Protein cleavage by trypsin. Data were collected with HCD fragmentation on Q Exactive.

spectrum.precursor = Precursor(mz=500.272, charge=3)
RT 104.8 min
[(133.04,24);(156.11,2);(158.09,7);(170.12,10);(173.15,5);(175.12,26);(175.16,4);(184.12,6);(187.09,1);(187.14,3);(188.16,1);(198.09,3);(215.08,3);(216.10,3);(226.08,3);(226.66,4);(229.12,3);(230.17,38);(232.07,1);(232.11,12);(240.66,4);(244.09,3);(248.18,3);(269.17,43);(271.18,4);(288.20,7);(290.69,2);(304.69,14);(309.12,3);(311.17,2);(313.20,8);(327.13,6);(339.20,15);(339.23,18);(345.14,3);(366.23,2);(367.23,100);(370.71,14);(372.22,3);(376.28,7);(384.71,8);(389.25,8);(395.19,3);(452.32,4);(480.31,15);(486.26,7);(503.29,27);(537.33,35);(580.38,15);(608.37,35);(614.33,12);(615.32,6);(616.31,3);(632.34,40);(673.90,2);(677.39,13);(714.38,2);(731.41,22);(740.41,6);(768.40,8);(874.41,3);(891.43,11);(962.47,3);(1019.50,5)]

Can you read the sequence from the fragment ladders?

The precursor's neutral mass is 1497.794 Da, given m/z 500.272 and charge 3+.

The y ladder begins at 19.018 (water plus a proton) and is read from the C-terminus:
y1 175.12: +156.10 = R
y2 288.20: +113.08 = L/I
y3 389.25: +101.05 = T
y4 503.29: +114.04 = N
y5 632.34: +129.05 = E
y6 731.41: +99.07 = V
y7 891.43: +160.02 = C(+57.02)
y8 962.47: +71.04 = A
y9 1019.50: +57.03 = G
Delta (MH+ - last y): 479.30 = a gap, perhaps H + L/I, after taking off the terminal +229.16

b series, N-terminal residue first, counted from a proton (1.007):
b1 367.23: +366.22 = H with the terminal +229.16
b2 480.31: +113.08 = L/I
b3 537.33: +57.02 = G
b4 608.37: +71.04 = A
b5 768.40: +160.03 = C(+57.02)

The matched sequence, [TMT6plex]-HIGAC[Carbamidomethyl]VENTLR, has a theoretical mass of 1497.792 Da. Caveat: nothing in these steps tells L from I.

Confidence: secure
Marked peaks: b1 = 367.23; b3^2 = 269.17; y5 = 632.34; whole tag = 230.17; b3 = 537.33; b4 = 608.37; y4 = 503.29; y1 = 175.12; imm. C(cam) = 133.04; y6 = 731.41; a1 = 339.23; a4 = 580.38; b2 = 480.31; b4^2 = 304.69; y5-H2O = 614.33; y7 = 891.43; y3 = 389.25; b5^2 = 384.71; b5 = 768.40; y2 = 288.20; y4-NH3 = 486.26; y1-NH3 = 158.09; internal-ENT-H2O = 327.13; b1^2 = 184.12; a5 = 740.41; y9 = 1019.50; b2^2 = 240.66; y2-NH3 = 271.18; a2 = 452.32; y8 = 962.47; internal-EN = 244.09; internal-ENT = 345.14; internal-NT-H2O = 198.09; y3-NH3 = 372.22; internal-VE = 229.12; internal-EN-H2O = 226.08; y7-NH3 = 874.41; internal-NT = 216.10; y6-NH3 = 714.38; internal-AC[Carbamidomethyl] = 232.07